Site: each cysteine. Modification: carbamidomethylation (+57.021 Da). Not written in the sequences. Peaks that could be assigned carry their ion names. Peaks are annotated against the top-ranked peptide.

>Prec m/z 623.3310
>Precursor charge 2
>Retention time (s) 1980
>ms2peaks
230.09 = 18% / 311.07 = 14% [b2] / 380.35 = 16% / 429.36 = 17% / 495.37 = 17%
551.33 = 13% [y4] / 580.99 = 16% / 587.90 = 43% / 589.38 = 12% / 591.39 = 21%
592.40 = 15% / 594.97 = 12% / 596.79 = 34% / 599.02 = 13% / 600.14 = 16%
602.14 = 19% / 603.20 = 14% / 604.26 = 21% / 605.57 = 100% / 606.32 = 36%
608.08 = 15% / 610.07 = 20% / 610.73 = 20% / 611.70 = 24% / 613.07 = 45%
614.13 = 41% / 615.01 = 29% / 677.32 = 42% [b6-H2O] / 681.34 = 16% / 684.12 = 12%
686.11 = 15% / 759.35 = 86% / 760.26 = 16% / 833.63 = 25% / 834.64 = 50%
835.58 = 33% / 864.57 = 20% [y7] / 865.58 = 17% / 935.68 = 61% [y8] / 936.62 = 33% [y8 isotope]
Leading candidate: YM(ox)ASLLQYLK 90%
Modifications: oxidation on M2; Explained intensity: 17%

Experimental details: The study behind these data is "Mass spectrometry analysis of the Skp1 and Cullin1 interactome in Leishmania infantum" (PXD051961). The specimen is from Leishmania infantum. Promastigote NP-40 lysates (20 mg protein) immunoprecipitated with anti-myc beads, on-bead trypsin digestion, C18 StageTip desalting; EASY-nLC PicoFrit C18 65 min gradient, Orbitrap Velos DDA top20 CID; Proteome Discoverer/Sequest. Enzyme used for proteolysis: trypsin. Setup: LTQ Orbitrap Velos, CID. MS2 resolution: low (0.5 m/z tolerance).